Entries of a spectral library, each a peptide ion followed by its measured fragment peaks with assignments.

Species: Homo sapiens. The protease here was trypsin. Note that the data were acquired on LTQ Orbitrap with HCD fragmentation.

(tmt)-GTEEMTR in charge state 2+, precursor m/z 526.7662
m/z: 110.071; Int: 3
m/z: 112.087; Int: 13 immonium R-NH3
m/z: 113.071; Int: 4
m/z: 115.087; Int: 7
m/z: 116.071; Int: 13
m/z: 133.097; Int: 3
m/z: 136.076; Int: 3
m/z: 144.077; Int: 10
m/z: 158.085; Int: 3
m/z: 158.092; Int: 30 y1-NH3
m/z: 160.079; Int: 3
m/z: 171.298; Int: 4
m/z: 171.307; Int: 2
m/z: 171.316; Int: 3
m/z: 171.326; Int: 2
m/z: 171.374; Int: 2
m/z: 175.109; Int: 3
m/z: 175.119; Int: 86 y1
m/z: 175.156; Int: 2
m/z: 176.159; Int: 3
m/z: 180.024; Int: 2
m/z: 185.104; Int: 2
m/z: 186.153; Int: 4
m/z: 188.160; Int: 9
m/z: 203.103; Int: 3 internal-TE-CO
m/z: 205.100; Int: 4 internal-MT-CO
m/z: 205.122; Int: 2
m/z: 213.134; Int: 2
m/z: 215.114; Int: 3
m/z: 216.135; Int: 3
m/z: 217.118; Int: 2
m/z: 224.104; Int: 2
m/z: 230.170; Int: 39 whole tag
m/z: 231.098; Int: 6 internal-TE
m/z: 233.096; Int: 5 internal-MT
m/z: 241.082; Int: 2 internal-EE-H2O
m/z: 241.130; Int: 3
m/z: 248.181; Int: 12
m/z: 259.093; Int: 8 internal-EE
m/z: 259.140; Int: 23 y2-NH3
m/z: 259.196; Int: 4 a1
m/z: 276.166; Int: 7 y2
m/z: 287.192; Int: 10 b1
m/z: 326.117; Int: 3
m/z: 344.251; Int: 4
m/z: 360.140; Int: 3 internal-TEE
m/z: 360.245; Int: 7 a2
m/z: 370.266; Int: 2
m/z: 376.276; Int: 6
m/z: 385.742; Int: 2
m/z: 388.240; Int: 10 b2
m/z: 390.181; Int: 6 y3-NH3
m/z: 398.260; Int: 7
m/z: 407.207; Int: 24 y3
m/z: 463.314; Int: 2
m/z: 472.176; Int: 2
m/z: 473.255; Int: 3
m/z: 489.288; Int: 13 a3
m/z: 498.324; Int: 4
m/z: 504.753; Int: 10
m/z: 516.286; Int: 2
m/z: 517.282; Int: 47 b3
m/z: 517.764; Int: 2 p-H2O++
m/z: 518.323; Int: 8
m/z: 519.226; Int: 2 y4-NH3
m/z: 536.249; Int: 17 y4
m/z: 544.242; Int: 2
m/z: 581.384; Int: 2
m/z: 618.330; Int: 34 a4
m/z: 633.431; Int: 2
m/z: 645.327; Int: 2
m/z: 646.325; Int: 100 b4
m/z: 646.394; Int: 3
m/z: 648.591; Int: 2
m/z: 665.295; Int: 3 y5
m/z: 669.286; Int: 2
m/z: 695.402; Int: 2
m/z: 731.362; Int: 4
m/z: 749.371; Int: 14 a5
m/z: 766.343; Int: 7 y6
m/z: 777.364; Int: 24 b5
m/z: 791.712; Int: 2
m/z: 823.358; Int: 13
m/z: 835.360; Int: 2
m/z: 836.356; Int: 2
m/z: 843.354; Int: 2
m/z: 850.413; Int: 6
m/z: 851.378; Int: 5
m/z: 853.381; Int: 4
m/z: 860.397; Int: 4 b6-H2O
m/z: 877.378; Int: 9
m/z: 877.507; Int: 3
m/z: 878.382; Int: 14
m/z: 878.508; Int: 3
m/z: 880.380; Int: 9
m/z: 894.397; Int: 21
m/z: 894.520; Int: 3
m/z: 895.401; Int: 51
m/z: 895.534; Int: 10
m/z: 898.407; Int: 37
Match probability: 99%

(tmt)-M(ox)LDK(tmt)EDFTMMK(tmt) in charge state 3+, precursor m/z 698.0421
m/z: 110.071; Int: 70
m/z: 120.081; Int: 5 immonium F
m/z: 136.076; Int: 8
m/z: 155.126; Int: 3
m/z: 156.123; Int: 3
m/z: 157.133; Int: 4
m/z: 158.130; Int: 4
m/z: 173.150; Int: 7
m/z: 175.119; Int: 9
m/z: 175.156; Int: 9
m/z: 186.153; Int: 4
m/z: 188.160; Int: 10
m/z: 223.155; Int: 4
m/z: 230.170; Int: 100 whole tag
m/z: 248.181; Int: 48
m/z: 260.143; Int: 4
m/z: 260.205; Int: 5
m/z: 273.213; Int: 6
m/z: 285.213; Int: 4
m/z: 287.192; Int: 3
m/z: 301.245; Int: 3
m/z: 313.208; Int: 8
m/z: 343.254; Int: 3
m/z: 372.281; Int: 8
m/z: 376.276; Int: 33 y1
m/z: 377.208; Int: 4 b1
m/z: 426.292; Int: 4 b2-CH4SO
m/z: 431.245; Int: 7
m/z: 432.257; Int: 10
m/z: 449.216; Int: 8
m/z: 449.791; Int: 3
m/z: 477.209; Int: 7
m/z: 489.361; Int: 3
m/z: 500.316; Int: 4
m/z: 507.317; Int: 13 y2
m/z: 514.315; Int: 4
m/z: 534.347; Int: 5
m/z: 535.832; Int: 4
m/z: 536.790; Int: 3
m/z: 541.319; Int: 25 b3-CH4SO
m/z: 547.283; Int: 3
m/z: 571.322; Int: 3
m/z: 571.827; Int: 44
m/z: 602.337; Int: 6
m/z: 603.827; Int: 5 b6++
m/z: 631.361; Int: 3
m/z: 634.014; Int: 3
m/z: 638.358; Int: 14 y3
m/z: 645.361; Int: 5
m/z: 653.348; Int: 10
m/z: 662.369; Int: 3
m/z: 668.357; Int: 11 b7-H2O++
m/z: 670.703; Int: 3
m/z: 673.875; Int: 3
m/z: 676.709; Int: 38 p-CH4SO+++
m/z: 681.889; Int: 4
m/z: 686.876; Int: 4
m/z: 687.367; Int: 13
m/z: 693.367; Int: 3
m/z: 695.387; Int: 3
m/z: 695.885; Int: 10
m/z: 706.888; Int: 3
m/z: 715.727; Int: 14
m/z: 725.058; Int: 5
m/z: 739.405; Int: 11 y4
m/z: 744.403; Int: 13 y8++
m/z: 751.941; Int: 4
m/z: 761.407; Int: 12
m/z: 801.917; Int: 4 y9++
m/z: 830.442; Int: 3
m/z: 858.461; Int: 7 y10++
m/z: 878.444; Int: 3
m/z: 886.473; Int: 25 y5
m/z: 896.410; Int: 8
m/z: 899.978; Int: 7
m/z: 906.953; Int: 3
m/z: 913.486; Int: 3
m/z: 926.988; Int: 3
m/z: 927.489; Int: 5
m/z: 928.492; Int: 6
m/z: 935.496; Int: 11
m/z: 935.998; Int: 27
m/z: 949.501; Int: 4
m/z: 984.522; Int: 5
m/z: 985.523; Int: 8
m/z: 988.529; Int: 5
m/z: 995.475; Int: 3
m/z: 1001.500; Int: 7 y6
m/z: 1030.543; Int: 4
m/z: 1066.515; Int: 3
m/z: 1130.546; Int: 5 y7
m/z: 1142.647; Int: 4 b6-CH4SO
m/z: 1330.681; Int: 4
m/z: 1331.682; Int: 4
m/z: 1333.683; Int: 3
m/z: 1697.843; Int: 3
m/z: 1712.869; Int: 3
m/z: 1713.862; Int: 7
m/z: 1717.875; Int: 5
m/z: 1719.888; Int: 4
Match probability: 99%

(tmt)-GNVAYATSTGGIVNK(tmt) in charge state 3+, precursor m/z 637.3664
m/z: 110.071; Int: 16
m/z: 115.087; Int: 2
m/z: 120.081; Int: 4
m/z: 136.076; Int: 69 immonium Y
m/z: 141.102; Int: 3
m/z: 143.082; Int: 3
m/z: 143.118; Int: 6 internal-VA-CO
m/z: 145.097; Int: 2 internal-AT-CO
m/z: 153.066; Int: 2
m/z: 155.082; Int: 3 internal-AT-H2O
m/z: 159.076; Int: 4 internal-TG
m/z: 161.092; Int: 2
m/z: 169.097; Int: 4
m/z: 171.077; Int: 11
m/z: 171.113; Int: 2 internal-VA
m/z: 173.092; Int: 4 internal-AT
m/z: 173.150; Int: 2
m/z: 175.119; Int: 4
m/z: 175.157; Int: 3
m/z: 176.159; Int: 3
m/z: 185.093; Int: 2
m/z: 185.165; Int: 2
m/z: 188.160; Int: 3
m/z: 200.140; Int: 2
m/z: 207.113; Int: 3 internal-AY-CO
m/z: 214.119; Int: 2 internal-NV
m/z: 216.098; Int: 7 internal-TGG
m/z: 221.096; Int: 2
m/z: 224.103; Int: 2
m/z: 226.120; Int: 2
m/z: 228.098; Int: 3
m/z: 228.134; Int: 3 internal-GGI
m/z: 229.168; Int: 2
m/z: 230.171; Int: 64 whole tag
m/z: 235.108; Int: 4 internal-AY
m/z: 242.115; Int: 2
m/z: 248.181; Int: 30
m/z: 254.114; Int: 2
m/z: 267.109; Int: 3
m/z: 285.119; Int: 3
m/z: 286.174; Int: 10
m/z: 287.192; Int: 3 b1
m/z: 301.188; Int: 2
m/z: 303.130; Int: 3 internal-STGG
m/z: 313.244; Int: 3
m/z: 318.145; Int: 5
m/z: 330.271; Int: 3
m/z: 367.706; Int: 10
m/z: 373.242; Int: 2 a2
m/z: 376.276; Int: 48 y1
m/z: 386.261; Int: 2
m/z: 401.235; Int: 13 b2
m/z: 403.224; Int: 8
m/z: 444.742; Int: 2
m/z: 453.749; Int: 4
m/z: 457.808; Int: 3
m/z: 459.237; Int: 6
m/z: 461.258; Int: 2
m/z: 472.309; Int: 16 a3
m/z: 473.289; Int: 7 y2-NH3
m/z: 474.262; Int: 2
m/z: 479.254; Int: 3
m/z: 488.262; Int: 3
m/z: 489.316; Int: 2
m/z: 489.362; Int: 6
m/z: 490.320; Int: 63 y2
m/z: 500.304; Int: 37 b3
m/z: 520.772; Int: 3
m/z: 523.268; Int: 4
m/z: 543.345; Int: 8 a4
m/z: 544.358; Int: 2
m/z: 561.357; Int: 2
m/z: 570.342; Int: 2
m/z: 571.341; Int: 100 b4
m/z: 589.388; Int: 60 y3
m/z: 599.368; Int: 3
m/z: 628.893; Int: 2
m/z: 642.884; Int: 2
m/z: 648.912; Int: 2
m/z: 685.387; Int: 2
m/z: 702.471; Int: 7 y4
m/z: 706.410; Int: 12 a5
m/z: 732.447; Int: 2
m/z: 734.404; Int: 58 b5
m/z: 759.493; Int: 10 y5
m/z: 777.448; Int: 4 a6
m/z: 785.458; Int: 3
m/z: 805.442; Int: 34 b6
m/z: 816.515; Int: 15 y6
m/z: 862.465; Int: 3
m/z: 888.478; Int: 4 b7-H2O
m/z: 906.489; Int: 10 b7
m/z: 917.563; Int: 4 y7
m/z: 975.512; Int: 5 b8-H2O
m/z: 993.519; Int: 3 b8
m/z: 1004.597; Int: 3 y8
m/z: 1115.685; Int: 3
m/z: 1116.687; Int: 5
m/z: 1151.595; Int: 2 b10
m/z: 1208.612; Int: 9 b11
Match probability: 99%

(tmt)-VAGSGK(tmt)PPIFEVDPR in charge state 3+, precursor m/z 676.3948
m/z: 110.071; Int: 9
m/z: 112.087; Int: 2 immonium R-NH3
m/z: 115.087; Int: 2
m/z: 116.070; Int: 2
m/z: 120.081; Int: 5 immonium F
m/z: 136.076; Int: 3
m/z: 140.082; Int: 4
m/z: 157.108; Int: 2 y1-H2O
m/z: 157.133; Int: 1
m/z: 158.092; Int: 4 y1-NH3
m/z: 173.149; Int: 2
m/z: 175.119; Int: 37 y1
m/z: 175.157; Int: 2
m/z: 176.160; Int: 2
m/z: 183.149; Int: 1 internal-PI-CO
m/z: 186.153; Int: 2
m/z: 188.160; Int: 3
m/z: 194.129; Int: 1
m/z: 195.113; Int: 1 internal-PP
m/z: 211.144; Int: 1 internal-PI
m/z: 212.139; Int: 1
m/z: 213.123; Int: 1
m/z: 229.167; Int: 1
m/z: 230.171; Int: 46 whole tag
m/z: 248.181; Int: 5
m/z: 254.162; Int: 4 y2-H2O
m/z: 255.146; Int: 10 y2-NH3
m/z: 272.172; Int: 100 y2
m/z: 301.244; Int: 7 a1
m/z: 308.198; Int: 2 internal-PPI
m/z: 313.244; Int: 1
m/z: 329.239; Int: 7 b1
m/z: 343.255; Int: 1
m/z: 359.214; Int: 1
m/z: 372.282; Int: 1 a2
m/z: 376.276; Int: 7
m/z: 400.276; Int: 4 b2
m/z: 433.298; Int: 1
m/z: 457.298; Int: 2 b3
m/z: 465.811; Int: 4
m/z: 479.809; Int: 9 b6++
m/z: 489.362; Int: 2
m/z: 528.337; Int: 2 b7++
m/z: 544.331; Int: 2 b4
m/z: 556.315; Int: 1
m/z: 559.334; Int: 2
m/z: 562.865; Int: 1
m/z: 563.366; Int: 1
m/z: 584.310; Int: 2 internal-PPIFE
m/z: 601.351; Int: 2 b5
m/z: 602.381; Int: 1
m/z: 618.377; Int: 4
m/z: 619.409; Int: 4
m/z: 619.908; Int: 6
m/z: 630.375; Int: 3
m/z: 631.388; Int: 1
m/z: 633.408; Int: 4 b9++
m/z: 633.906; Int: 4 b9++ M+1
m/z: 693.446; Int: 1
m/z: 706.944; Int: 1 b10++
m/z: 707.439; Int: 2
m/z: 727.428; Int: 1
m/z: 729.450; Int: 1
m/z: 757.968; Int: 2
m/z: 771.465; Int: 1 b11++
m/z: 771.962; Int: 4
m/z: 773.493; Int: 2
m/z: 775.501; Int: 1
m/z: 798.403; Int: 6
m/z: 801.483; Int: 3
m/z: 802.486; Int: 4
m/z: 804.498; Int: 3
m/z: 844.435; Int: 1
m/z: 878.509; Int: 1 b13++
m/z: 879.009; Int: 4
m/z: 930.621; Int: 1 a6
m/z: 931.619; Int: 2
m/z: 958.610; Int: 2 b6
m/z: 1428.787; Int: 1
m/z: 1599.905; Int: 1
Match probability: 99%

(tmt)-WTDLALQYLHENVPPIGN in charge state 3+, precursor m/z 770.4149
m/z: 110.071; Int: 100 immonium H
m/z: 116.071; Int: 3
m/z: 120.081; Int: 25
m/z: 133.061; Int: 27 y1
m/z: 136.076; Int: 27 immonium Y
m/z: 157.134; Int: 3 internal-LA-CO
m/z: 158.093; Int: 3
m/z: 159.092; Int: 17 immonium W
m/z: 166.061; Int: 3
m/z: 167.118; Int: 6 internal-PP-CO
m/z: 173.056; Int: 41 y2-NH3
m/z: 175.119; Int: 10
m/z: 175.157; Int: 4
m/z: 183.149; Int: 28 internal-PI-CO
m/z: 185.129; Int: 3 internal-LA
m/z: 188.160; Int: 4
m/z: 190.082; Int: 15 y2
m/z: 195.113; Int: 7 internal-PP
m/z: 211.144; Int: 18 internal-PI
m/z: 223.156; Int: 4 internal-LH-CO
m/z: 230.171; Int: 47 whole tag
m/z: 242.150; Int: 10 internal-LQ
m/z: 248.181; Int: 15
m/z: 249.099; Int: 3 internal-HE-H2O
m/z: 251.151; Int: 6 internal-LH
m/z: 267.110; Int: 13 internal-HE
m/z: 268.166; Int: 7 internal-PIG
m/z: 280.203; Int: 4
m/z: 303.167; Int: 3 y3
m/z: 308.197; Int: 8 internal-PPI
m/z: 343.255; Int: 5
m/z: 349.244; Int: 3
m/z: 353.158; Int: 4
m/z: 363.142; Int: 11 internal-HEN-H2O
m/z: 365.219; Int: 10 internal-PPIG
m/z: 376.276; Int: 21
m/z: 377.240; Int: 5
m/z: 380.193; Int: 5 internal-LHE
m/z: 381.152; Int: 11 internal-HEN
m/z: 383.194; Int: 5 y4-NH3
m/z: 383.229; Int: 4
m/z: 390.236; Int: 5
m/z: 400.219; Int: 15 y4
m/z: 408.729; Int: 9
m/z: 416.249; Int: 5 b1
m/z: 420.282; Int: 26
m/z: 424.746; Int: 5
m/z: 433.752; Int: 8
m/z: 446.262; Int: 3
m/z: 447.265; Int: 5
m/z: 452.226; Int: 4
m/z: 465.268; Int: 12
m/z: 480.250; Int: 15 y5-NH3
m/z: 494.236; Int: 5 internal-LHEN
m/z: 497.273; Int: 49 y5
m/z: 505.320; Int: 5
m/z: 517.298; Int: 6 b2
m/z: 529.799; Int: 3
m/z: 559.345; Int: 5
m/z: 560.347; Int: 6
m/z: 602.357; Int: 5
m/z: 610.704; Int: 3
m/z: 610.830; Int: 7
m/z: 632.324; Int: 28 b3
m/z: 642.401; Int: 8
m/z: 657.303; Int: 3
m/z: 673.411; Int: 10
m/z: 675.347; Int: 5
m/z: 711.346; Int: 3
m/z: 721.903; Int: 4
m/z: 735.900; Int: 10 b10++
m/z: 736.405; Int: 11 b10++ M+1
m/z: 745.410; Int: 23 b4
m/z: 762.382; Int: 5
m/z: 786.429; Int: 3
m/z: 786.933; Int: 4
m/z: 788.454; Int: 3 a5
m/z: 800.423; Int: 24 b11++
m/z: 816.446; Int: 63 b5
m/z: 834.937; Int: 6
m/z: 843.446; Int: 8
m/z: 843.949; Int: 11
m/z: 848.938; Int: 5 b12-NH3++
m/z: 857.443; Int: 30 b12++
m/z: 885.485; Int: 4
m/z: 892.984; Int: 4
m/z: 897.435; Int: 9
m/z: 898.432; Int: 9
m/z: 899.435; Int: 10
m/z: 906.979; Int: 6 b13++
m/z: 929.531; Int: 31 b6
m/z: 946.557; Int: 4
m/z: 990.496; Int: 6
m/z: 1011.515; Int: 4
m/z: 1029.594; Int: 6 a7
m/z: 1057.589; Int: 42 b7
m/z: 1061.527; Int: 4
m/z: 1192.659; Int: 4 a8
m/z: 1220.653; Int: 26 b8
m/z: 1333.738; Int: 26 b9
Match probability: 90%